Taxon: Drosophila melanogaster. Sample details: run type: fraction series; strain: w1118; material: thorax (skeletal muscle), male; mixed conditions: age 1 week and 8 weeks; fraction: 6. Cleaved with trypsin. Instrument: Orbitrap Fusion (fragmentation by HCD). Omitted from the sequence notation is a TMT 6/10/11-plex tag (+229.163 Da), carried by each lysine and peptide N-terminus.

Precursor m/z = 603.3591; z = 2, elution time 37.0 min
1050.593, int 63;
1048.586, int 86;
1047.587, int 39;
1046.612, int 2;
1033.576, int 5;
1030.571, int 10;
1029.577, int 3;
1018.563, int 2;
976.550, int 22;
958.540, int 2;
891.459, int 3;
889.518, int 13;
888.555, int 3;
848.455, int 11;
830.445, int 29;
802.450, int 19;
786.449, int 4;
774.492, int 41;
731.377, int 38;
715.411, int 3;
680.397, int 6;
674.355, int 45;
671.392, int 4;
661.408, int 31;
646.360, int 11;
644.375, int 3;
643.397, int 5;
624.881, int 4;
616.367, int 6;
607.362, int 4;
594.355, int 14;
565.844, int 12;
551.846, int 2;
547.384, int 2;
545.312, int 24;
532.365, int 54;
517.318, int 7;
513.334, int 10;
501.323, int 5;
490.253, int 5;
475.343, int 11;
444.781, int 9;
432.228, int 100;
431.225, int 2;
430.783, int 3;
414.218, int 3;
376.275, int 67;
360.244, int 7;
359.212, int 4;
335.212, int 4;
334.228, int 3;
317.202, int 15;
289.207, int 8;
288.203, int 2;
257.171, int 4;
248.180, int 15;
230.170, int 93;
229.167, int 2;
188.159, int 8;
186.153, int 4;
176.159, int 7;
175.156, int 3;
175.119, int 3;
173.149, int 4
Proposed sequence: SDIEGVK (confident)
Formula: C47[13C]8H94N10[15N]2O17
Calculated mass: 1204.7069 Da
Precursor mass error: -2.7 ppm
Explained intensity: 61%
Organism: Drosophila melanogaster
Matched peaks: whole tag at 230.170; a1 at 289.207; b1 at 317.202; y1 at 376.275; b2-H2O at 414.218; b2 at 432.228; y2 at 475.343; a3 at 517.318; y3 at 532.365; b3 at 545.312; p-H2O 2+ at 594.355; y4-H2O at 643.397; y4-NH3 at 644.375; a4 at 646.360; y4 at 661.408; b4 at 674.355; b5 at 731.377; y5 at 774.492; a6 at 802.450; b6 at 830.445; y6 at 889.518